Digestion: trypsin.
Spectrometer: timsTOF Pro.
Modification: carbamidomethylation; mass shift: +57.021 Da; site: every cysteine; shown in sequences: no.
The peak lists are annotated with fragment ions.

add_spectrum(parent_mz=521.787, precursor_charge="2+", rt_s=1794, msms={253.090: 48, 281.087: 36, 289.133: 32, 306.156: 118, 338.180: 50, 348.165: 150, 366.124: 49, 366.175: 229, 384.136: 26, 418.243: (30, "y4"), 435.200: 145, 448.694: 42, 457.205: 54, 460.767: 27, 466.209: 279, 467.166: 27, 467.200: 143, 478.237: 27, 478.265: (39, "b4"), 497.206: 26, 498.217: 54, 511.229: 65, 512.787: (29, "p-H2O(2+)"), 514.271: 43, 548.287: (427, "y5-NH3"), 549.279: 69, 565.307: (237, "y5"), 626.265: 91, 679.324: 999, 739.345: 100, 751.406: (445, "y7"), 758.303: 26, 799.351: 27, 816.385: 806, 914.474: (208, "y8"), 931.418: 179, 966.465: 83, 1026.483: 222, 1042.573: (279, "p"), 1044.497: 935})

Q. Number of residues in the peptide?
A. Number of residues: 9.

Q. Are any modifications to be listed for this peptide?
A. Modifications to report: none.

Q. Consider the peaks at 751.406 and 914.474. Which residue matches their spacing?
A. Gap of 163.068 observed, consistent with residue mass 163.063 for tyrosine (Y).

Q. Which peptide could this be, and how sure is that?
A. KYSVFGSVR
Confidence in the match: 0.99
Probably mixed in: IDHMLEMR (2+, m/z 522.75): b3 366.175, y3 435.200, y5 679.324, b6 739.345, y6 816.385